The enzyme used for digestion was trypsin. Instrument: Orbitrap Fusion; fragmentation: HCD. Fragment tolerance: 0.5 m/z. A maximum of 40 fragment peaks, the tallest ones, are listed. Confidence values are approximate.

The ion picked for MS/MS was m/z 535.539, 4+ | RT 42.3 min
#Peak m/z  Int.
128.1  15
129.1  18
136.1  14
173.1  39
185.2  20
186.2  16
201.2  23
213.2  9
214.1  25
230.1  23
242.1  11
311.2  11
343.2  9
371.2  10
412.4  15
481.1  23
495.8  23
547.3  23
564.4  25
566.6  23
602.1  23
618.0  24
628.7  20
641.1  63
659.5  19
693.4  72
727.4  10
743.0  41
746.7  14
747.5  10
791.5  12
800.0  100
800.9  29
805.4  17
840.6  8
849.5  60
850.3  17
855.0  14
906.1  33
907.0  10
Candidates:
1. VTQLVNVEEHVEGFRQVR	almost certain, 99%
Theoretical neutral mass: 2138.1232 Da; Backbone bonds with an ion: 8 of 17; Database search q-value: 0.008; Observed mass: 2138.127 Da; Order not fixed by the main ion series: V1-T2, H10-R18
Fragment annotation:
* 564.4 = y9(2+)
* 628.7 = y10(2+) +E
* 693.4 = y11(2+) +E
* 743.0 = y12(2+) +V
* 800.0 = y13(2+) +N
* 849.5 = y14(2+) +V
* 906.1 = y15(2+) +L
* 201.2 = b2 +VT
* 840.6 = y14-H2O(2+)
* 311.2 = b3-H2O
* 173.1 = a2
* 495.8 = y12(3+) or y8(2+)